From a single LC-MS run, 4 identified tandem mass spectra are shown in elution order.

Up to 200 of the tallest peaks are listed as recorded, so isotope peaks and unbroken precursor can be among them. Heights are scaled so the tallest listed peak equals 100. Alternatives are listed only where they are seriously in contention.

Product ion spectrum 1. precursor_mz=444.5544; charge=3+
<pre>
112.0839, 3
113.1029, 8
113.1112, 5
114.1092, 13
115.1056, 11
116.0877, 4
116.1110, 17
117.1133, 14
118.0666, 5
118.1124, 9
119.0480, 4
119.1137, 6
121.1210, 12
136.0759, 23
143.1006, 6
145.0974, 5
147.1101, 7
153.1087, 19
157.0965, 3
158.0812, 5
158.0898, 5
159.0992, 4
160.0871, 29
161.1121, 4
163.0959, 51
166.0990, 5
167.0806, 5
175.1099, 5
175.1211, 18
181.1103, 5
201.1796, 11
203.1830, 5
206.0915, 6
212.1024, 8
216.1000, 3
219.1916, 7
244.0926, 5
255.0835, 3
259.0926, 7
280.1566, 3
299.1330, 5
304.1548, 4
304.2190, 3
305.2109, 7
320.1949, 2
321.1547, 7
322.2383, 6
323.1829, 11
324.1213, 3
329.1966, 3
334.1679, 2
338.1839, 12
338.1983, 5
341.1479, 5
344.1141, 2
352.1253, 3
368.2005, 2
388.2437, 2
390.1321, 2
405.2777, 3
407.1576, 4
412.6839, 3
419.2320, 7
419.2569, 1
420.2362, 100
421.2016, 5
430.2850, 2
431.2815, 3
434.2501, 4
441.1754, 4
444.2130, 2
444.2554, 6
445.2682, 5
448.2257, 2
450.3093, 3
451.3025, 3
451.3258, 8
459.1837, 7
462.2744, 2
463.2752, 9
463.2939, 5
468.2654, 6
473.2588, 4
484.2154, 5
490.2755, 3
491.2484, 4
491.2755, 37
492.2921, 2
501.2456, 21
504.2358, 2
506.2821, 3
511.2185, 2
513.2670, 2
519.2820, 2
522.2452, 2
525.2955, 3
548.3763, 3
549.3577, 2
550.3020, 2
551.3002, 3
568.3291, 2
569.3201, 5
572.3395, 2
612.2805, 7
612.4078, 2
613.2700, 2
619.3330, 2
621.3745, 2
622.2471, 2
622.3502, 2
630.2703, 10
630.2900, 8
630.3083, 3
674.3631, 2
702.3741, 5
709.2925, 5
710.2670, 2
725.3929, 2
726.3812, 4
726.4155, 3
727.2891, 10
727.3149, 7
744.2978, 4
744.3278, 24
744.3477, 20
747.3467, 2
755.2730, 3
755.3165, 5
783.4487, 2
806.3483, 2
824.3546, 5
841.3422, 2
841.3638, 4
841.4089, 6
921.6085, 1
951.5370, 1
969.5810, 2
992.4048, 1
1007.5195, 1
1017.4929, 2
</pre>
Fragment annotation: 175.1211: y1; 338.1839: y2; 501.2456: y3; 630.2900: y4; 744.3278: y5; 421.2016: y6 2+; 420.2362: b1; 491.2755: b2; 702.3741: b4; 158.0898: y1-NH3; 321.1547: y2-NH3; 484.2154: y3-NH3; 612.2805: y4-H2O; 613.2700: y4-NH3; 727.3149: y5-NH3; 824.3546: y6-NH3; 412.6839: y6-NH3 2+; 473.2588: b2-H2O; 463.2752: a2; 341.1479: int(PNE); 407.1576: int(NEY); 136.0759: imm. Y; 305.2109: cleaved tag; 113.1029: reporter ion; 113.1112: reporter ion; 114.1092: reporter ion; 115.1056: reporter ion; 116.1110: reporter ion; 117.1133: reporter ion; 118.1124: reporter ion; 119.1137: reporter ion; 121.1210: reporter ion
Peptide: [iTRAQ8plex]-DAPNEYYR
Reliability: 99%

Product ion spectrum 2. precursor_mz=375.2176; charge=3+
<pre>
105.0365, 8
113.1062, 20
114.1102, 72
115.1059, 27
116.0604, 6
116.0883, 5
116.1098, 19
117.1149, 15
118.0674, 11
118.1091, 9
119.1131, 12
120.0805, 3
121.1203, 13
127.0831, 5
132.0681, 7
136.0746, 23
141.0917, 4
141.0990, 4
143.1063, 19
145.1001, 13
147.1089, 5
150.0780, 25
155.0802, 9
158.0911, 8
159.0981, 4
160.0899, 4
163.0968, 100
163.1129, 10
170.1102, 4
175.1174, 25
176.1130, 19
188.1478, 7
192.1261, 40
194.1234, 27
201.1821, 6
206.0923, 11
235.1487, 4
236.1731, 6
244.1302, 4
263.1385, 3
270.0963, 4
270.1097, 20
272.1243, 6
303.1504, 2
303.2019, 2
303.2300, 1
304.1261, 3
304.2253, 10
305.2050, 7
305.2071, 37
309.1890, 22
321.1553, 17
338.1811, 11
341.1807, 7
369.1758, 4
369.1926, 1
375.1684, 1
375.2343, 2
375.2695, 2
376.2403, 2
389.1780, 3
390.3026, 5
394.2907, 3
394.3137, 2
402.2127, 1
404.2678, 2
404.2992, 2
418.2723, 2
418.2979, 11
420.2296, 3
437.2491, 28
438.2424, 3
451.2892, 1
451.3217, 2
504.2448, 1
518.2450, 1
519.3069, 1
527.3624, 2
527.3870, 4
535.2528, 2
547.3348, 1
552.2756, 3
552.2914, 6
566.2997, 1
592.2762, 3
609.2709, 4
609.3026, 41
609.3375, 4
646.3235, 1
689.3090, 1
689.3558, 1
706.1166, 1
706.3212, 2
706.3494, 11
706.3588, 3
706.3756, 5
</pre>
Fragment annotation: 175.1174: y1; 338.1811: y2; 437.2491: y3; 552.2756: y4; 609.3026: y5; 706.3494: y6; 418.2979: b1; 158.0911: y1-NH3; 321.1553: y2-NH3; 535.2528: y4-NH3; 592.2762: y5-NH3; 390.3026: a1; 270.1097: int(PGD); 272.1243: int(GDV); 369.1758: int(PGDV); 136.0746: imm. Y; 113.1062: reporter ion; 114.1102: reporter ion; 115.1059: reporter ion; 116.1098: reporter ion; 117.1149: reporter ion; 118.1091: reporter ion; 119.1131: reporter ion; 121.1203: reporter ion
Peptide: [iTRAQ8plex]-LPGDVYR
Reliability: 99%

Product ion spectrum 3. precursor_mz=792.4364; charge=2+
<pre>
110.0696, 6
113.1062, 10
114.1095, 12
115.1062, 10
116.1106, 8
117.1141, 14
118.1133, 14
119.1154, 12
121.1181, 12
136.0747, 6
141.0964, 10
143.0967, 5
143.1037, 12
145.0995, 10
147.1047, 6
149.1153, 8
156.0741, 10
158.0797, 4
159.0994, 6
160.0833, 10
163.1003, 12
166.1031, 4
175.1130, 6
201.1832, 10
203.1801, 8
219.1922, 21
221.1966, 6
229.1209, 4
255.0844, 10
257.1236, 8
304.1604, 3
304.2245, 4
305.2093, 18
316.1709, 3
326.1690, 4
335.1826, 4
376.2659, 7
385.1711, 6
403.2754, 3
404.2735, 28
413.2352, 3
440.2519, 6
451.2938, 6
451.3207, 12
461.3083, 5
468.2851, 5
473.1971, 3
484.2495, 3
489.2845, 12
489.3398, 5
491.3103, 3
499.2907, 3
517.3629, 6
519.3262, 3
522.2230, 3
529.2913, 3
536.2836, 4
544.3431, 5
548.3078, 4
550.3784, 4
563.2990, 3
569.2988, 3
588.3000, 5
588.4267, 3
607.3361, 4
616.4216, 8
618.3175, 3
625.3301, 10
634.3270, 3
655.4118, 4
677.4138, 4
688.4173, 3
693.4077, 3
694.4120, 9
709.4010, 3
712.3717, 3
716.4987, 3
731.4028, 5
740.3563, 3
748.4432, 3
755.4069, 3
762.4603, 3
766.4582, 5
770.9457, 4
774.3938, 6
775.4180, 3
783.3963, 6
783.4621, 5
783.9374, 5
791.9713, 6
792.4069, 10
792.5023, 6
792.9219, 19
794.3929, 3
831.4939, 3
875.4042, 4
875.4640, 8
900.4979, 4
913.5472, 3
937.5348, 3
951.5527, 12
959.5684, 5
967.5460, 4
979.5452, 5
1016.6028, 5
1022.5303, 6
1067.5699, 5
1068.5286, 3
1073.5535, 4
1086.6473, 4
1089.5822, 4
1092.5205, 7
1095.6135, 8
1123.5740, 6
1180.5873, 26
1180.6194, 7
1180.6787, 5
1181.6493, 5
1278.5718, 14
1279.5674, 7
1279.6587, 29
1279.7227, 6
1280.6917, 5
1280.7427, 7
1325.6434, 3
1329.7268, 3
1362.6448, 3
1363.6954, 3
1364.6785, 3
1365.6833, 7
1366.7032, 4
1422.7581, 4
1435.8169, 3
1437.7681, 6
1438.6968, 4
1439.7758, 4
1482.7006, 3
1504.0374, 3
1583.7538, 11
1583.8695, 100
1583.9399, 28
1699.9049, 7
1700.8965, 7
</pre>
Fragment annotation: 489.2845: y4; 618.3175: y5; 731.4028: y6; 875.4640: y8; 1022.5303: y9; 1123.5740: y10; 1180.5873: y11; 404.2735: b1; 461.3083: b2; 766.4582: b5; 1095.6135: b8; 544.3431: b3-H2O; 748.4432: b5-H2O; 783.9374: parent-NH3 2+; 1583.8695: parent; 113.1062: reporter ion; 114.1095: reporter ion; 115.1062: reporter ion; 116.1106: reporter ion; 117.1141: reporter ion; 118.1133: reporter ion; 119.1154: reporter ion; 121.1181: reporter ion
Peptide: [iTRAQ8plex]-VGTFGSIESLNR
Reliability: 90%

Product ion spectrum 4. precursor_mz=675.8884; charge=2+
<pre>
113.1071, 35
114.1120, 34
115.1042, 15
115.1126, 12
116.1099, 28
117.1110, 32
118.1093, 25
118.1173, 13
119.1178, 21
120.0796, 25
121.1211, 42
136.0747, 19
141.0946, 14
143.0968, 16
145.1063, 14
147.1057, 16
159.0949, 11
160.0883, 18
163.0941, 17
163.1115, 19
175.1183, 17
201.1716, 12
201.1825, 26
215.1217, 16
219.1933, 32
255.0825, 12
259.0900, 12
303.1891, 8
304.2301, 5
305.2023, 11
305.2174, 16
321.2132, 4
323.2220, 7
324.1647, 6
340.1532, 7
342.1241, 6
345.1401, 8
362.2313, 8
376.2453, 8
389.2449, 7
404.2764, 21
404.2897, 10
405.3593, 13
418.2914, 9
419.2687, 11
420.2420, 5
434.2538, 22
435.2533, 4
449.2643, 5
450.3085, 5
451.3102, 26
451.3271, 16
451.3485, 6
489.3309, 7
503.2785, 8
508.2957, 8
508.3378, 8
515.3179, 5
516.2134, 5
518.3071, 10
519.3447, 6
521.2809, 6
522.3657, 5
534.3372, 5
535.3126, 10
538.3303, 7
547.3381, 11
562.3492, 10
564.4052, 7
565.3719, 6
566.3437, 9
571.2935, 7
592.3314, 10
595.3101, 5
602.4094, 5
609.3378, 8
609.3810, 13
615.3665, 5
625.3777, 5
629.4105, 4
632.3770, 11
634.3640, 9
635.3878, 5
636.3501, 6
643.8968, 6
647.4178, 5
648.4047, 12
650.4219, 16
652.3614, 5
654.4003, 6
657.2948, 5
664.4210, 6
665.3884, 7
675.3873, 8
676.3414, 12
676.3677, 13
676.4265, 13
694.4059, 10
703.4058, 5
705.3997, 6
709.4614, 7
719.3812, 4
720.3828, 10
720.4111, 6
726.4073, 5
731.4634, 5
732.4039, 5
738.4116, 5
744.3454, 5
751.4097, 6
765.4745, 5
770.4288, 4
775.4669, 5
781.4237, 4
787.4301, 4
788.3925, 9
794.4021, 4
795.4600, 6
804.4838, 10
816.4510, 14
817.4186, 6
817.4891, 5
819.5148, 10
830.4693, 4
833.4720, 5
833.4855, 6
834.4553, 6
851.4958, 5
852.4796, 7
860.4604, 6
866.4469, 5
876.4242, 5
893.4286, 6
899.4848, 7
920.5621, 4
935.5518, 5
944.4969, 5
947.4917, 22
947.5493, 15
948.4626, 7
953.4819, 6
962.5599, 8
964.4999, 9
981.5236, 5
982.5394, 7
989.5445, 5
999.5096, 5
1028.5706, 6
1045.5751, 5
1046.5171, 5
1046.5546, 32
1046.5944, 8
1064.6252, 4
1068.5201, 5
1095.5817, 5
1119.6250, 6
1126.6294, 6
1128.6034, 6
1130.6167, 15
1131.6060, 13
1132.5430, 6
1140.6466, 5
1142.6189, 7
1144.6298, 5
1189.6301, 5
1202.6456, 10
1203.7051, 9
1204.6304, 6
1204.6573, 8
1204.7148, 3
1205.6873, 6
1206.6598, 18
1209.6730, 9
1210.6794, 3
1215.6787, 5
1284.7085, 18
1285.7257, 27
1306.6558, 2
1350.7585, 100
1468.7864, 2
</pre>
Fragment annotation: 175.1183: y1; 389.2449: y3; 816.4510: y7; 947.4917: y8; 404.2764: b1; 535.3126: b2; 592.3314: b3; 720.3828: b4; 833.4720: b5; 944.4969: b6-H2O; 1046.5546: b7-NH3; 1350.7585: parent; 113.1071: reporter ion; 114.1120: reporter ion; 115.1042: reporter ion; 115.1126: reporter ion; 116.1099: reporter ion; 117.1110: reporter ion; 118.1093: reporter ion; 118.1173: reporter ion; 119.1178: reporter ion; 121.1211: reporter ion
Peptide: [iTRAQ8plex]-VMGQLETLR
Reliability: 90%

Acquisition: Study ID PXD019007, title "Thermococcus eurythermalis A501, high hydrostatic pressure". This sample is of Thermococcus eurythermalis origin. Recorded for this sample: strain: A501; material: cells; medium: Thermococcales rich medium; genome: CP008887-CP008888. Proteolysis: trypsin. Data were collected on TripleTOF 5600.